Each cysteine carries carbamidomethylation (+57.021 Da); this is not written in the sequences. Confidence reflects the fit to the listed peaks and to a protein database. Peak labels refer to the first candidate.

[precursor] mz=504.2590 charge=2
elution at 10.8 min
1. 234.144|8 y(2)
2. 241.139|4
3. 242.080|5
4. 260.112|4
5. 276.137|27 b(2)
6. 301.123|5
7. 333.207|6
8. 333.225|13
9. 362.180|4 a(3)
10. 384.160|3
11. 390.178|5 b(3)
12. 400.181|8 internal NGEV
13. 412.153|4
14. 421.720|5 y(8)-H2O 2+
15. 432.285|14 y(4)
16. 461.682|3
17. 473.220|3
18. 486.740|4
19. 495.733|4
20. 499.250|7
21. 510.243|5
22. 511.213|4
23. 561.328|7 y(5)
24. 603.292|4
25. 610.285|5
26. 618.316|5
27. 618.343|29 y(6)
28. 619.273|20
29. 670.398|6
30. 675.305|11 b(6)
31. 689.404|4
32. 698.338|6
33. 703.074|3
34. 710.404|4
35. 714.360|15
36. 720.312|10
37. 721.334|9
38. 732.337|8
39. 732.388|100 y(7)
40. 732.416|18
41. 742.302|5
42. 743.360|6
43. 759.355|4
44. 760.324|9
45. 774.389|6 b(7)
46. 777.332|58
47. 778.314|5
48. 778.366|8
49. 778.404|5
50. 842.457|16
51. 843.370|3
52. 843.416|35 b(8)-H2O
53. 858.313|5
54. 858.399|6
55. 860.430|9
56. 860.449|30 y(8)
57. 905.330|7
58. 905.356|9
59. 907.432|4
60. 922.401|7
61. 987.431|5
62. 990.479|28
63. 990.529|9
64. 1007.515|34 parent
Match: FQNGEVVSK, almost certain
Mods: none
Elemental formula: C44H70N12O15
Error: -4.9 ppm
Bond coverage: 7 of 8
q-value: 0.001
Observed mass: 1006.503 Da
Specificity: one end was not made by the enzyme
Residues whose order the peaks leave open: S8-K9

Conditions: Enzymatic digestion was performed using trypsin. Data were collected with CID fragmentation on autoflex.